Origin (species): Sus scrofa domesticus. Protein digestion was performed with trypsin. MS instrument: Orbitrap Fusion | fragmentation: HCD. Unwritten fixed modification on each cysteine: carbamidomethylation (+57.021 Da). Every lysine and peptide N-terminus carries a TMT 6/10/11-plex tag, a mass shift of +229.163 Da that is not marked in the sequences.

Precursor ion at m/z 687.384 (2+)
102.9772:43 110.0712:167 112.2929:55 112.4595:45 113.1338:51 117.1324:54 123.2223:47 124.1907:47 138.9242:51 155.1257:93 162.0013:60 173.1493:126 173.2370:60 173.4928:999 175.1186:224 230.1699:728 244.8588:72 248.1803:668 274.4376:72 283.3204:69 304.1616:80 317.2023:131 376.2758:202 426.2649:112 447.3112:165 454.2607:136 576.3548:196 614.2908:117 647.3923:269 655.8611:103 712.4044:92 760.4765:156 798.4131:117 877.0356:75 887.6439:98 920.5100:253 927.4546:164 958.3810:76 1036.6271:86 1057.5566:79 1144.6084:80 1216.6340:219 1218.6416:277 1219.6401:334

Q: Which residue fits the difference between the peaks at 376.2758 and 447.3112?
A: gap=71.0354; residue=alanine (A); residue mass=71.0371

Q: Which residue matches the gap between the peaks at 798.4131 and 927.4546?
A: Gap: 129.0415 | Match: glutamate (E) | Residue mass: 129.0426

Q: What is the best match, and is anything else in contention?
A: SHCIAEAK 0.99

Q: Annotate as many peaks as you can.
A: {"376.2758": "y1", "447.3112": "y2", "576.3548": "y3", "647.3923": "y4", "760.4765": "y5", "920.5100": "y6", "1057.5566": "y7", "317.2023": "b1", "454.2607": "b2", "614.2908": "b3", "798.4131": "b5", "927.4546": "b6", "426.2649": "a2", "110.0712": "Imm-H", "230.1699": "intact tag"}

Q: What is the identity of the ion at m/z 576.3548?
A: For m/z 576.3548, the assignment is y3: the last 3 residues (EAK), charge 1+.